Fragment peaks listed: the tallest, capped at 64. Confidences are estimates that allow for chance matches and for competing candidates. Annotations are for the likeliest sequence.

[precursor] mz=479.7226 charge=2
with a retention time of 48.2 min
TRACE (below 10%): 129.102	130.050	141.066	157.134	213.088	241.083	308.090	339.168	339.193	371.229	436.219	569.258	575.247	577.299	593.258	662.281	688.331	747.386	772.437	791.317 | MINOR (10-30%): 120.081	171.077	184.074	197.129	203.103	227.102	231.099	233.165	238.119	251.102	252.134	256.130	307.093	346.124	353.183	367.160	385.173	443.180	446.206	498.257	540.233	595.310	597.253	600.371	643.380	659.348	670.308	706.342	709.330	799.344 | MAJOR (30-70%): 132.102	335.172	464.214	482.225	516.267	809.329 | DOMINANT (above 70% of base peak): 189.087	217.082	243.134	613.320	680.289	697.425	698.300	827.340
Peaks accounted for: y1 at 132.102, a2 at 189.087, internal TE-CO at 203.103, internal TE-H2O at 213.088, b2 at 217.082, internal EP at 227.102, internal TE at 231.099, internal PGT-H2O at 238.119, y2-H2O at 243.134, internal PPG at 252.134, internal PGT at 256.130, b3 at 346.124, internal PPGT at 353.183, internal PGTE at 385.173, b4 at 443.180, internal PPGTE at 482.225, y5-H2O at 498.257, y5 at 516.267, b5 at 540.233, a6 at 569.258, y6-H2O at 595.310, b6 at 597.253, y6 at 613.320, a7 at 670.308, b7-H2O at 680.289, b7 at 698.300, a8 at 799.344, b8-H2O at 809.329, b8 at 827.340
Possible sequences:
#1 SEEPPGTEL (prob. 0.99)
Mods: none | Calculated mass: 957.4291 Da | Precursor mass error: +1.6 ppm | Share of listed intensity explained: 68% | Organism: Homo sapiens | Stretches of unproven order: S1-E2

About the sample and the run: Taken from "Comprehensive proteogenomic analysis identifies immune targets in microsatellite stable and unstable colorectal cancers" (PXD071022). The specimen is from Homo sapiens. Sample conditions: material: primary tumor tissue (colon); clinical group: colorectal adenocarcinoma; extract: HLA class I peptides (W6/32 immunoprecipitation). The analysis was done without digesting the sample with a protease. Acquired on Orbitrap Ascend.